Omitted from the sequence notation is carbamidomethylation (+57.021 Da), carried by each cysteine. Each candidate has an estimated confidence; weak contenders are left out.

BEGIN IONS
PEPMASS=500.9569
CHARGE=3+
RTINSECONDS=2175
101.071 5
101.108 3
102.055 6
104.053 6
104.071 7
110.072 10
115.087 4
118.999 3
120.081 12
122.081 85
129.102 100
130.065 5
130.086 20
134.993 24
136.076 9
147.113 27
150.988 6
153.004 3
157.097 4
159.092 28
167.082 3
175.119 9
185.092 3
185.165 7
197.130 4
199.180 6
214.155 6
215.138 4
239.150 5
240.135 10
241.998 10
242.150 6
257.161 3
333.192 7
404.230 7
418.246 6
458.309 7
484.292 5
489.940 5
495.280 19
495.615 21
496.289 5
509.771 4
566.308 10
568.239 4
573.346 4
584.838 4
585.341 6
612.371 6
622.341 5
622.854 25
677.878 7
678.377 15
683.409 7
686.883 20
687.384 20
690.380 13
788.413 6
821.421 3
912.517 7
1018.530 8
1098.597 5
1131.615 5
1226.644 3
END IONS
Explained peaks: 147.113 = y(1); 333.192 = y(2); 404.230 = y(3); 1018.530 = y(8); 509.771 = y(8)++; 1131.615 = y(9); 566.308 = y(9)++; 622.854 = y(10)++; 686.883 = y(11)++; 257.161 = b(2); 584.838 = b(10)++; 677.878 = b(11)++; 129.102 = y(1)-H2O; 130.086 = y(1)-NH3; 239.150 = b(2)-H2O; 240.135 = b(2)-NH3; 120.081 = b(2)-H2O++; 101.108 = a(1); 495.280 = p-NH3+++; 101.071 = imm Q; 102.055 = imm E; 159.092 = imm W; 495.615 = p-NH3+++ 13C; 687.384 = y(11)++ 13C
Putative peptide: KQLITVREEAWK (near certain, 99%)
Theoretical neutral mass: 1499.8460 Da
Backbone bonds with an ion: 7 of 11
Protein match: Supervillin (SVIL, O95425)
Species: Homo sapiens
Residues whose order the peaks leave open: T5-E9

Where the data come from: The specimen is from Homo sapiens. Recorded for this sample: run type: fraction series; material: ureter tissue; clinical group: healthy; extract: whole tissue protein extract, OFFGel isoelectric focusing prefractionation, tryptic digest; method: Q Exactive, 120 min reversed-phase gradient, DDA; fraction: OFFGel fraction 6. Peptides were produced with trypsin as the protease. Fragment ions were generated by HCD.